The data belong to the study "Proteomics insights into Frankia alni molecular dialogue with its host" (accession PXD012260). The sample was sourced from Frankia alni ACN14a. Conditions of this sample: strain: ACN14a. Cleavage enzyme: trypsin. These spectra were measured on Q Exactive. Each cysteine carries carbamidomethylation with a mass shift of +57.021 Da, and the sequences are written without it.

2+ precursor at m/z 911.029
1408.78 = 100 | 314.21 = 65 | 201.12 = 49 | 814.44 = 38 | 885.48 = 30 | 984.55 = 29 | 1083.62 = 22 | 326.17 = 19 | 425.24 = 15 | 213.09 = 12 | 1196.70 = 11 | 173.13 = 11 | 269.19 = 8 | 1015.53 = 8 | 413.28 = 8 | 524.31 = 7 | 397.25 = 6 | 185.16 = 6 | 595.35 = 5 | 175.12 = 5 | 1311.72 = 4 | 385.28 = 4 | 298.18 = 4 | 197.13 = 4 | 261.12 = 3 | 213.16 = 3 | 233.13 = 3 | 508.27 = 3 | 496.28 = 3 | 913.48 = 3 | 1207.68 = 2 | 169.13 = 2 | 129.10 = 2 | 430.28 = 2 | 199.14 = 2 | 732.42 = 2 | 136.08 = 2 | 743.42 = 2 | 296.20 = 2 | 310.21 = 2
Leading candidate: SLLVPDIVVAPSAEVVGR (99%)
Backbone bonds with an ion: 11 of 17 | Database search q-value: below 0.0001 | Protein match: Putative restriction endonuclease domain-containing protein (FRAAL6702, Q0RB63) | Residues: 66-83 | Measured neutral mass: 1820.043 Da | Order taken from the database: S1-L2, P11-E14, V15-G17
Labelled peaks:
internal-VP-CO	169.13
a2+	173.13
y1+	175.12
internal-LV-CO	185.16
internal-VP	197.13
internal-VV	199.14
b2+	201.12
internal-PD	213.09
internal-LV	213.16
b3-H2O+	296.20
internal-LVP	310.21
b3+	314.21
internal-PDI	326.17
a4+	385.28
b4+	413.28
internal-LVPD	425.24
y4+	430.28
internal-PDIVV	524.31
internal-PDIVVA	595.35
y8+	814.44
y9+	885.48
y10+	984.55
y11+	1083.62
y12+	1196.70
y13+	1311.72
y14+	1408.78